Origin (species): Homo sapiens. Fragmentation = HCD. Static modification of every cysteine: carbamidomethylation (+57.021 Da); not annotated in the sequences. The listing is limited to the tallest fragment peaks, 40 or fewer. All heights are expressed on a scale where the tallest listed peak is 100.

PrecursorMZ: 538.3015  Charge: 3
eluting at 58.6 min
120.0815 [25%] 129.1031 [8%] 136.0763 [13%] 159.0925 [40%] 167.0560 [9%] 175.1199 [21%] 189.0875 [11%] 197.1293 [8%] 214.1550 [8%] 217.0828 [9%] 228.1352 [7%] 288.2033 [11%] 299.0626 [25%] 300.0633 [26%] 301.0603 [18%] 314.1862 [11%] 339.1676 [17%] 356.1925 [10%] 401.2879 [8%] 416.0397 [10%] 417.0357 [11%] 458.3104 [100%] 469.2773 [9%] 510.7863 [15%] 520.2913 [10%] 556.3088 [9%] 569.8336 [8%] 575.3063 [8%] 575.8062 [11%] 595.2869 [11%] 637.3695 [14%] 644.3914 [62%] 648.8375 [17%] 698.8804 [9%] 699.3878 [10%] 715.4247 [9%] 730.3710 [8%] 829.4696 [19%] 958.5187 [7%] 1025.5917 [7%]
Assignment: QINLSVENAWGILR
Estimated probability: 99%
Modifications: none
Elemental formula: C72H117N21O21
Theoretical neutral mass: 1611.8733 Da
Precursor error: +5.8 ppm
Share of listed intensity explained: 57%
Backbone bonds with an ion: 11 of 13
Protein's organism: Homo sapiens
Ions assigned:
W immonium	159.0925
y1	175.1199
a2	214.1550
internal IN	228.1352
y2	288.2033
y5-NH3(2+)	314.1862
b3-NH3	339.1676
b3	356.1925
y3	401.2879
y4	458.3104
b4	469.2773
y9-H2O(2+)	520.2913
b5	556.3088
b6-H2O	637.3695
y5	644.3914
y6	715.4247
y7	829.4696
y8	958.5187